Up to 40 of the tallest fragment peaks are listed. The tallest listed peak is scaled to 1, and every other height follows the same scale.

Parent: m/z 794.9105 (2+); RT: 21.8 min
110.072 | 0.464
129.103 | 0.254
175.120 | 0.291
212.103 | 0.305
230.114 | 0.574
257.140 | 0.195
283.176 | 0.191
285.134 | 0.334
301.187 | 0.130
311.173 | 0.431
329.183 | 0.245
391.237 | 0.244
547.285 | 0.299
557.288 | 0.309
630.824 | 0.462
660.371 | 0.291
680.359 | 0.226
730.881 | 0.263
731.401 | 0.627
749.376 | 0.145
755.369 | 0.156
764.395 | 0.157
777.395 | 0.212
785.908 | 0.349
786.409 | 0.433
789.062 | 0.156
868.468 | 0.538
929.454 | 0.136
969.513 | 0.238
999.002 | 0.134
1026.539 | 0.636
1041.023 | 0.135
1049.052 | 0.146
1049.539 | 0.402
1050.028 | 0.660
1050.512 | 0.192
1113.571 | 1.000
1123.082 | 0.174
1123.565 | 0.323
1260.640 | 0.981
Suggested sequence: GATVFSGTHALSGVER (very high)
Monoisotopic mass: 1587.8005 Da
Precursor mass error: +3.7 ppm
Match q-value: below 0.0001
Order not fixed by the main ion series: G1-A2, H9-A10, S12-E15
Peak labels: y1 at 175.120 | y5 at 547.285 | y6 at 660.371 | y8 at 868.468 | y9 at 969.513 | y10 at 1026.539 | y11 at 1113.571 | y11^2 at 557.288 | y12 at 1260.640 | y12^2 at 630.824 | y13^2 at 680.359 | y14^2 at 730.881 | b3 at 230.114 | b4 at 329.183 | b10 at 929.454 | b3-H2O at 212.103 | b4-H2O at 311.173 | a4 at 301.187 | p-H2O^2 at 785.908 | immonium H at 110.072 | p-H2O^2 iso1 at 786.409

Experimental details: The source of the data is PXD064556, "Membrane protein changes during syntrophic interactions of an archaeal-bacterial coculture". The study's record names Nitratidesulfovibrio vulgaris str. Hildenborough and Methanococcus maripaludis S2. The sample: material: whole cells; medium: CCMA medium, anaerobic, 37 °C; time: stationary phase. The protease used was trypsin. Fragmentation: HCD; instrument: Orbitrap Exploris 480.